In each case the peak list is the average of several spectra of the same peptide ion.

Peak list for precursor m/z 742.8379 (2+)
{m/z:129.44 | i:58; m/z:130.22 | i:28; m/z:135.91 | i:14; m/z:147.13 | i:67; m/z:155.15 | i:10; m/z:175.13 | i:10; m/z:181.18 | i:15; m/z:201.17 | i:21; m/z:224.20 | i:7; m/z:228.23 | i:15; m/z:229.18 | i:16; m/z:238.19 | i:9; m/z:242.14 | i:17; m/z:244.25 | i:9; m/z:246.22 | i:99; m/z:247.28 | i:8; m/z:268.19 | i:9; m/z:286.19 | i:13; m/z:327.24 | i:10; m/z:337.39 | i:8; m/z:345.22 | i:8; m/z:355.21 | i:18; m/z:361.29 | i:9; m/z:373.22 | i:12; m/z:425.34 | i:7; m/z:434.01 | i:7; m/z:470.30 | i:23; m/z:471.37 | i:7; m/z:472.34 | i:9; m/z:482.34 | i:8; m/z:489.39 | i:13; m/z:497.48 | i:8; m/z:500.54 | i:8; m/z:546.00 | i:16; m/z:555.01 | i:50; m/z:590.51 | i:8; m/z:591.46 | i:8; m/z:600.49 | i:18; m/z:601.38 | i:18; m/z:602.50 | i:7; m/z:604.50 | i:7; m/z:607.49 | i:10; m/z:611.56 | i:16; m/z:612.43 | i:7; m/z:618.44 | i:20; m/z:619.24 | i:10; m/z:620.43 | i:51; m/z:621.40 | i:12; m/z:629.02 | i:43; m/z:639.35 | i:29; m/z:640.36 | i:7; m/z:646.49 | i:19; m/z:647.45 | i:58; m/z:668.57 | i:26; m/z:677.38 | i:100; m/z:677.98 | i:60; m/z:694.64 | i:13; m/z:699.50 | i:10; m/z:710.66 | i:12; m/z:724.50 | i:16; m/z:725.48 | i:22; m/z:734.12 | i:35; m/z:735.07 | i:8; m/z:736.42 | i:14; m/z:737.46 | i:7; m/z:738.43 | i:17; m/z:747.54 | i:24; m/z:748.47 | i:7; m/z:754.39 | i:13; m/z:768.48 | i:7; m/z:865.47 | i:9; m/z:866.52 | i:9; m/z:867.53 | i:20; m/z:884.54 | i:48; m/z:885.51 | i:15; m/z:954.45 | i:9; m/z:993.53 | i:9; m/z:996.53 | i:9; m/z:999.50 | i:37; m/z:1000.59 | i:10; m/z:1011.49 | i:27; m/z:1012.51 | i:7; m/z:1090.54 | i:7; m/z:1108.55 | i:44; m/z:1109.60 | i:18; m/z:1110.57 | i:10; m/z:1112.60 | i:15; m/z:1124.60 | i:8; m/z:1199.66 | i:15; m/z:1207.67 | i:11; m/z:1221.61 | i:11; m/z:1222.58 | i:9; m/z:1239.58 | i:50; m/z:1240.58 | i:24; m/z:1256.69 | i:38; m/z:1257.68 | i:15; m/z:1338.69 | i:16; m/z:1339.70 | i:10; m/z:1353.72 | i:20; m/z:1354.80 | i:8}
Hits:
* MPGSLDHEEQDVK - 99%
Mods: none
Annotation:
y1	147.13
a2	201.17
y2-H2O	228.23
b2	229.18
y2	246.22
b3-H2O	268.19
b3	286.19
a4	345.22
b4-H2O	355.21
y3	361.29
b4	373.22
y4-NH3	472.34
y4	489.39
y8²⁺	500.54
b6	601.38
b6 M+1	602.50
y5	618.44
y5 M+1	619.24
b11²⁺	620.43
y11²⁺	629.02
y12²⁺	677.38
p-H2O²⁺	734.12
b7	738.43
y6	747.54
y6 M+1	748.47
b8	867.53
y7	884.54
y7 M+1	885.51
b9	996.53
y8	999.50
y8 M+1	1000.59
y9	1112.60
b10	1124.60
y10	1199.66
b11-H2O	1221.61
b11	1239.58
b11 M+1	1240.58
y11	1256.69
y11 M+1	1257.68
b12	1338.69
b12 M+1	1339.70
y12	1353.72
y12 M+1	1354.80

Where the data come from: Derived from Zea mays. For these spectra the fragmentation method was HCD. MS2 resolution: low (0.5 m/z tolerance).